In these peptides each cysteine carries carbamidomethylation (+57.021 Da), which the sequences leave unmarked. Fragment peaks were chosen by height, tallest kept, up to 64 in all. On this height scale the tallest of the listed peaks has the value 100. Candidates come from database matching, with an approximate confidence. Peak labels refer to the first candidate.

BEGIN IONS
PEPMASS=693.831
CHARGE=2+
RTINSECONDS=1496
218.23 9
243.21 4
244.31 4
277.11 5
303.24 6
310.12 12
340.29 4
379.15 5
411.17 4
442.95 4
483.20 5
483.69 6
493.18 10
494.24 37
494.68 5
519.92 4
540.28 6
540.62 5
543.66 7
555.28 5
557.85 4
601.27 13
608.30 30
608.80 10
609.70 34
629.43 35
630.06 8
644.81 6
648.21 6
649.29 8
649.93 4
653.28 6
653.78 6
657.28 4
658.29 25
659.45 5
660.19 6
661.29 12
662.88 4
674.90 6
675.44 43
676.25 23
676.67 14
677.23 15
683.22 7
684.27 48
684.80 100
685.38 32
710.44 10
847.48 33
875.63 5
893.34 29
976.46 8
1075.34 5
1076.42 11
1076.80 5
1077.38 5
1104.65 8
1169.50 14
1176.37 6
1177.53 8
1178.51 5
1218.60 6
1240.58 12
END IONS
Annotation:
y2	218.23
b4	411.17
y4	494.24
b5	540.28
y10^2+ or y5	609.70
a6 or y11-H2O^2+	649.29
y11^2+	658.29
b6-NH3	660.19
parent-H2O^2+	684.80
y6	710.44
y7	847.48
b8	893.34
y8	976.46
y9	1104.65
b10	1169.50
y10	1218.60
b11	1240.58
Possible identities:
1. APNQEHTDYLAK, confident, 99%
Modified residues: none; Elemental formula: C60H91N17O21; Monoisotopic mass: 1385.6575 Da; Explained intensity: 42%; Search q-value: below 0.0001; Protein: Small ribosomal subunit protein uS5 (AB1Y20_004069, A0AB34J8R8); Observed mass: 1385.647 Da; Order not fixed by the main ion series: T7-D8, Y9-L10

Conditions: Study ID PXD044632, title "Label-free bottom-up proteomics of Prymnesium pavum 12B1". This sample is of Prymnesium parvum origin. The sample: strain: 12B1; material: lyophilized cell pellet; extract: tryptic peptides (urea/SDS lysate). Proteolysis: trypsin. MS2 spectra: CID, acquired on Orbitrap Fusion. Fragment masses are of low resolution, good to about 0.5 m/z.